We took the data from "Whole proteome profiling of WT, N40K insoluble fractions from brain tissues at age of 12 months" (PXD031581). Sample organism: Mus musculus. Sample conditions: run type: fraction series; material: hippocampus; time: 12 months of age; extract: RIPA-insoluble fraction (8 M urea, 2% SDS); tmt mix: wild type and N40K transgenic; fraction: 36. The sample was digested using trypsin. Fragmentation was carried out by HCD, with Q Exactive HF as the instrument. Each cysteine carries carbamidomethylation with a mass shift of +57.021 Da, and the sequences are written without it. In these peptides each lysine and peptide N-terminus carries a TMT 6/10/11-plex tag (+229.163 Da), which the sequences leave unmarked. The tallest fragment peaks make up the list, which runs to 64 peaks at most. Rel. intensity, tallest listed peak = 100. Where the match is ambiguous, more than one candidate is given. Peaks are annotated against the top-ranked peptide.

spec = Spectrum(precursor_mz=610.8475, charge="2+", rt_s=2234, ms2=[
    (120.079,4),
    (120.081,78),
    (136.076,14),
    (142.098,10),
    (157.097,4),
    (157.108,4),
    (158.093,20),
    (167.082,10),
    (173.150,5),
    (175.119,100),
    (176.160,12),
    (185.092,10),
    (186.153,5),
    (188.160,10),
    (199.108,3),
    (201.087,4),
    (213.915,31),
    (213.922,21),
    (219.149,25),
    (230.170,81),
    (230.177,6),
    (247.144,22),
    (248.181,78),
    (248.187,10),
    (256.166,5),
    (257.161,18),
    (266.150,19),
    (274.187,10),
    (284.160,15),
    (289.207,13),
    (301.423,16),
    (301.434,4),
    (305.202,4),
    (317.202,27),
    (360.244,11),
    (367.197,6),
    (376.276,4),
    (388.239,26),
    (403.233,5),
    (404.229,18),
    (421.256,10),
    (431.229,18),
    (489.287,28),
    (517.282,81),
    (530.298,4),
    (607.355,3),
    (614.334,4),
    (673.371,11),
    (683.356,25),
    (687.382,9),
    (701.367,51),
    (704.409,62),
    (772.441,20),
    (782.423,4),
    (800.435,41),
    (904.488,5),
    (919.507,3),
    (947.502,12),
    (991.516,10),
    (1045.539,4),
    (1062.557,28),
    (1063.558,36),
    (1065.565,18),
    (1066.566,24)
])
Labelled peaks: 175.119: y1 | 274.187: y2 | 421.256: y3 | 607.355: y5 | 704.409: y6 | 904.488: y8 | 317.202: b1 | 388.239: b2 | 517.282: b3 | 614.334: b4 | 701.367: b5 | 800.435: b6 | 947.502: b7 | 157.108: y1-H2O | 158.093: y1-NH3 | 257.161: y2-NH3 | 404.229: y3-NH3 | 687.382: y6-NH3 | 683.356: b5-H2O | 782.423: b6-H2O | 289.207: a1 | 360.244: a2 | 489.287: a3 | 673.371: a5 | 772.441: a6 | 919.507: a7 | 157.097: internal PS-CO | 167.082: internal PS-H2O | 185.092: internal PS | 201.087: internal AE | 219.149: internal VF-CO | 247.144: internal VF | 266.150: internal PSV-H2O | 284.160: internal PSV | 431.229: internal PSVF | 530.298: internal PSVFV | 120.081: F immonium | 230.170: cleaved tag
Peptide call: SAEPSVFVR, confident, 99%
Mods: only the fixed ones
Calculated monoisotopic mass: 1219.6764 Da
Backbone bonds with an ion: 8 of 8
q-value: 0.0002
Order not shown by the fragments: none